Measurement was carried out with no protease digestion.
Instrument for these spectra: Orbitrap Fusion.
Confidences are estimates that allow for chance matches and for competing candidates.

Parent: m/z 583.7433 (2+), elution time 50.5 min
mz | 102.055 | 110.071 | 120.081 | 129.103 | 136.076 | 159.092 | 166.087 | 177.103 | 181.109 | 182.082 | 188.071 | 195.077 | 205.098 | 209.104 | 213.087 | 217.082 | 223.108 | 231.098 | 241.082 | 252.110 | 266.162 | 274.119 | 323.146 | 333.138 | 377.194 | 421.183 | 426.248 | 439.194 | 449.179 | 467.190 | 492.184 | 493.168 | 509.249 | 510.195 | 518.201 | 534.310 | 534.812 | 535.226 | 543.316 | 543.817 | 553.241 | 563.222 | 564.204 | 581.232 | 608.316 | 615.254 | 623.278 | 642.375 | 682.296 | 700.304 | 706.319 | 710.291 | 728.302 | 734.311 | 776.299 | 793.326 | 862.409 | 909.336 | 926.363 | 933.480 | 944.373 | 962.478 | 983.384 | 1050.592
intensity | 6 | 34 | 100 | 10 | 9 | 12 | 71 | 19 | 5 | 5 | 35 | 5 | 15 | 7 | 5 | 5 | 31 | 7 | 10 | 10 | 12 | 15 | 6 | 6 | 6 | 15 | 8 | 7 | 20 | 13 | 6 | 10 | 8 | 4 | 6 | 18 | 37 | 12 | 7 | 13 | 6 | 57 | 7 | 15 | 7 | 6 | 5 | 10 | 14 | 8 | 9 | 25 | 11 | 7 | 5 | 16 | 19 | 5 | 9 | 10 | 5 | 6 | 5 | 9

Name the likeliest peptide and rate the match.
- EEAHNFTDGF: confident

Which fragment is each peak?
a1 102.055; Imm-H 110.071; Imm-F 120.081; y1 166.087; internal AH-CO 181.109; y2-H2O 205.098; internal AH 209.104; internal TD 217.082; y2 223.108; a2 231.098; b2-H2O 241.082; internal HN 252.110; internal AHN 323.146; a4 439.194; b4-H2O 449.179; b4 467.190; a5 553.241; b5-H2O 563.222; b5-NH3 564.204; b5 581.232; a6 700.304; b6-H2O 710.291; b6 728.302; b8-H2O 926.363; b8 944.373; b9-H2O 983.384

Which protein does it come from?
Vezatin (VEZT, Q9HBM0), residues 317 to 326.

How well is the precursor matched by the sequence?
The computed m/z is 583.7411; the error is therefore +3.8 ppm.

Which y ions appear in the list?
y1 and y2.

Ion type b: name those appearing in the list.
b4, b5, b6 and b8.